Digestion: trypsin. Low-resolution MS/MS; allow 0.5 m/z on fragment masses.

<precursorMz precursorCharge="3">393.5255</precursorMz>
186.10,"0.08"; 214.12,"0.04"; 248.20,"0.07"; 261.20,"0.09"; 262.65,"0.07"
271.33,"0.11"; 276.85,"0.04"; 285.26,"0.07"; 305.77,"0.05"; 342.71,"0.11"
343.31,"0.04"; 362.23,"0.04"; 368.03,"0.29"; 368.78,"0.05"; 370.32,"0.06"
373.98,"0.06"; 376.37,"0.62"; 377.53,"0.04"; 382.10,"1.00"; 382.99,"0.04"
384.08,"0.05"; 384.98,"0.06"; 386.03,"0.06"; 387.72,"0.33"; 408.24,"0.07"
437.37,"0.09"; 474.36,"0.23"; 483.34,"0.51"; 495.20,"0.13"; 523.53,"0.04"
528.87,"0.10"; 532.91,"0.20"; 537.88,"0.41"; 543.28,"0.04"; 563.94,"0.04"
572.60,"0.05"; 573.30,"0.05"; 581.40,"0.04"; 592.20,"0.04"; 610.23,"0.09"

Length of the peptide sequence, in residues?
Number of residues: 10.

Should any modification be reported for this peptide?
No reportable modification.

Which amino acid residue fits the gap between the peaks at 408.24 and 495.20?
The residue mass of serine (S) is 87.03, which matches the gap of 86.96.

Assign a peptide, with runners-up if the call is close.
- NVHFADSFNK (confident)

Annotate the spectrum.
a2 = 186.10; b2 = 214.12; y2 = 261.20; b5(2+) = 285.26; y5(2+) = 305.77; b6(2+) = 342.71; parent-H2O(3+) = 387.72; y3 = 408.24; y8-H2O(2+) = 474.36; y8(2+) = 483.34; y4 = 495.20; y9(2+) = 532.91; y5 = 610.23

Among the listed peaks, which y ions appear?
y2, y3, y4, y5, y8 and y9.

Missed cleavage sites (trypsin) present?
Count: 0.